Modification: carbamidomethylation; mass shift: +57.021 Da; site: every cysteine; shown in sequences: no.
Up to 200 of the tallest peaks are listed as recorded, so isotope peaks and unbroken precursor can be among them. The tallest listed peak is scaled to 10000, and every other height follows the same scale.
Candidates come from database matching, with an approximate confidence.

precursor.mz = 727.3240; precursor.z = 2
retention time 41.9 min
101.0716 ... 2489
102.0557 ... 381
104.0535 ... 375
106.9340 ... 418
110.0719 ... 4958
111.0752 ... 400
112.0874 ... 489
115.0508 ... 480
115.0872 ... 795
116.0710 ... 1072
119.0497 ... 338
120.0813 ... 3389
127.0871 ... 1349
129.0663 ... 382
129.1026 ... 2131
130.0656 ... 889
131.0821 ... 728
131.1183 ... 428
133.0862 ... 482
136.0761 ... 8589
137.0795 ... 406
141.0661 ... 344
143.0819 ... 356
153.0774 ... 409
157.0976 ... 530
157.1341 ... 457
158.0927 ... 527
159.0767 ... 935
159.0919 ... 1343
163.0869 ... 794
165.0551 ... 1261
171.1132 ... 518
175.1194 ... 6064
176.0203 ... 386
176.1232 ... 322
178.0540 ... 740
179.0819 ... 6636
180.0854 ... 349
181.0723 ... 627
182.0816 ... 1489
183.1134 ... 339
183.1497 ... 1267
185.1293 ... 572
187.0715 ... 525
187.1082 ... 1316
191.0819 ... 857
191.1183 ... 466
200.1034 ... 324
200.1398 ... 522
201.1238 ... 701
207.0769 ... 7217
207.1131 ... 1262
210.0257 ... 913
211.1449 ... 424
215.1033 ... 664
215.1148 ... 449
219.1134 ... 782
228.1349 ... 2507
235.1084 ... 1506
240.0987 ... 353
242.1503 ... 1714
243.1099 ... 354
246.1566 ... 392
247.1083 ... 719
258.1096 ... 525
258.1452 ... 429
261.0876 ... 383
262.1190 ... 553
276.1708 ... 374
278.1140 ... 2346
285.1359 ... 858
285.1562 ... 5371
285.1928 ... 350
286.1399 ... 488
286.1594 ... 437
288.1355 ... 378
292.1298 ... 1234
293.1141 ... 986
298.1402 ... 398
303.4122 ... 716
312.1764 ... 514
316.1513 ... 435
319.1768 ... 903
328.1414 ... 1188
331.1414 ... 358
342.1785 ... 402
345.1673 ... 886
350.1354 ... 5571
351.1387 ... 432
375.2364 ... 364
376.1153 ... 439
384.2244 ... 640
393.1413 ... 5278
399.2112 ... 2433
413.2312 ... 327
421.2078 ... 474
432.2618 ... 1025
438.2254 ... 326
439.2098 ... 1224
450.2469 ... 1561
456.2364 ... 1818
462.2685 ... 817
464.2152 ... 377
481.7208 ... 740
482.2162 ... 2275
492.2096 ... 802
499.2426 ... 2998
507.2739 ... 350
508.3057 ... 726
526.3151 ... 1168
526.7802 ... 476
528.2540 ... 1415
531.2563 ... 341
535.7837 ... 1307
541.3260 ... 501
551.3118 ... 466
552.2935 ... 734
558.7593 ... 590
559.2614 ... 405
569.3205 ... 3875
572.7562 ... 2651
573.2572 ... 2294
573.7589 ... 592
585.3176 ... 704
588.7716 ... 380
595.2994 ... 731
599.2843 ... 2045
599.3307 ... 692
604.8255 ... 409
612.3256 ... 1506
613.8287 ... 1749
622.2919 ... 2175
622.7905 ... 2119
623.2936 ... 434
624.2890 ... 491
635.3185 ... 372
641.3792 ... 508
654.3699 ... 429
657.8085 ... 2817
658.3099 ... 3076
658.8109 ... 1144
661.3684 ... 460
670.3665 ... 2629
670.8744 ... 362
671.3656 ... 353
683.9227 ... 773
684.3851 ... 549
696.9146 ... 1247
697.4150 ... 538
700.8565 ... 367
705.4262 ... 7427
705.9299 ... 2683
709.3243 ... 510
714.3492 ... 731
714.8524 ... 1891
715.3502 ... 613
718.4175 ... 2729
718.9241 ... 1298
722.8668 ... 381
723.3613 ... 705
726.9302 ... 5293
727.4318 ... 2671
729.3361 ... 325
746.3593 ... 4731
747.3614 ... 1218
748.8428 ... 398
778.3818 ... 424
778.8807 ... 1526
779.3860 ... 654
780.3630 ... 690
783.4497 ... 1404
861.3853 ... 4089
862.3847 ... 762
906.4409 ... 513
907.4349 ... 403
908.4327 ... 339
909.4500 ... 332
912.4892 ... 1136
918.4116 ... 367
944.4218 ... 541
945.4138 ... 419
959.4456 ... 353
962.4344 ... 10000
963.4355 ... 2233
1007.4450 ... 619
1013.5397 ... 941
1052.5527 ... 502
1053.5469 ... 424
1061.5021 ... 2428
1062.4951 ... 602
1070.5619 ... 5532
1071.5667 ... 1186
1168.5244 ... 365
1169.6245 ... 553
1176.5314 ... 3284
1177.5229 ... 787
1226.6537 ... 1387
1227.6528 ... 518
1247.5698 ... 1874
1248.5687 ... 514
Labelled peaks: 175.1194 = y1 +R | 312.1764 = y2 +H | 399.2112 = y3 +S | 528.2540 = y4 +E | 746.3593 = y6 +FA | 861.3853 = y7 +D | 962.4344 = y8 +T | 481.7208 = y8^2+ | 1061.5021 = y9 +V | 531.2563 = y9^2+ | 1176.5314 = y10 +D | 588.7716 = y10^2+ | 1247.5698 = y11 +A | 624.2890 = y11^2+ | 207.0769 = b1 +(+43.01)-Y | 278.1140 = b2 +A | 393.1413 = b3 +D | 492.2096 = b4 +V | 158.0927 = y1-NH3 | 729.3361 = y6-NH3 | 944.4218 = y8-H2O | 945.4138 = y8-NH3 | 179.0819 = a1 | 464.2152 = a4 | 286.1399 = int ADV | 298.1402 = int DVT-H2O | 316.1513 = int DVT | 102.0557 = immonium E | 110.0719 = immonium H | 112.0874 = immonium R-NH3 | 120.0813 = immonium F | 136.0761 = immonium Y | 111.0752 = immonium H isotope | 137.0795 = immonium Y isotope | 176.1232 = y1 isotope | 180.0854 = a1 isotope | 747.3614 = y6 isotope | 862.3847 = y7 isotope | 963.4355 = y8 isotope | 1248.5687 = y11 isotope
Proposed sequence: (+43.01)-YADVTDFAESHR (prob. 0.90)
Elemental formula: C62H88N18O23; Theoretical neutral mass: 1452.6270 Da; Precursor mass error: +4.5 ppm; Explained intensity: 34%; Cleavages seen: 10 of 11; Protein: OmpA-like domain-containing protein (NITINOP_1832, A0A0S4KR14); Location: 2275-2286; Protein's organism: Candidatus Nitrospira

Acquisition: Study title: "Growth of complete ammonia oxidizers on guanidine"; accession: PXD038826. The sample comes from Candidatus Nitrospira inopinata. Cleavage enzyme: trypsin. Instrument and fragmentation method: Q Exactive HF, HCD.